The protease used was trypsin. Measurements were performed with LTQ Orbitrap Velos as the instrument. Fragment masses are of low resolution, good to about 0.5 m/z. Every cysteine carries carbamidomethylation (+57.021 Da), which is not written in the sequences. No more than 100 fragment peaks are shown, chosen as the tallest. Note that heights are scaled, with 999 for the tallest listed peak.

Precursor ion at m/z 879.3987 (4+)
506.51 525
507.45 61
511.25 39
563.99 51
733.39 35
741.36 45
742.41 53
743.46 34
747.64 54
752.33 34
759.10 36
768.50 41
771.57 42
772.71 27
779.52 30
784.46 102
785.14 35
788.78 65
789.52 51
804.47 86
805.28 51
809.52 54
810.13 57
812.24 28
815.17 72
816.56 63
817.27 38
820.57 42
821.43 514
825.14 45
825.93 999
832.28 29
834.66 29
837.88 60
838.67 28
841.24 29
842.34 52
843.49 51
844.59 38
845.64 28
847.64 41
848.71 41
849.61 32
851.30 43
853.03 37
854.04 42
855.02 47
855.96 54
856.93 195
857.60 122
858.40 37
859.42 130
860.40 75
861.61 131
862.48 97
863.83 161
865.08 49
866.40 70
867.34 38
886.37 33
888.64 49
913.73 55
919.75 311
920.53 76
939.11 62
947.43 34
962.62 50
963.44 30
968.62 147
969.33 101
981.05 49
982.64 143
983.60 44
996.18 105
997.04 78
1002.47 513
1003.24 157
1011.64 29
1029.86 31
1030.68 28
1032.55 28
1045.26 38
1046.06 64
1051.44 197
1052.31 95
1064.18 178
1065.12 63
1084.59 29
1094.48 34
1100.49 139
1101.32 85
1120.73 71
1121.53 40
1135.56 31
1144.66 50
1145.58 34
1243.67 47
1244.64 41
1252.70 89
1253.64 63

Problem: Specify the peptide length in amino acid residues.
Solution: It contains 31 residues.

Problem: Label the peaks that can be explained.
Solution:
742.41,y7+
1011.64,y9+
506.51,y9++
982.64,y17++
1064.18,y18++
804.47,y21+++
856.93,y23+++
919.75,y25+++
968.62,y26+++
1002.47,y27+++
1051.44,y28+++
1100.49,y29+++
511.25,b4+
947.43,b8+
1252.70,b22++
861.61,b16-H2O++

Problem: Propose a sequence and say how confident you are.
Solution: SEFM(ox)TM(ox)TSGTGLLYSTFSHYDDIRPGEVGQR [99%]

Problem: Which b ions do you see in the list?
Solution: b4, b8 and b22.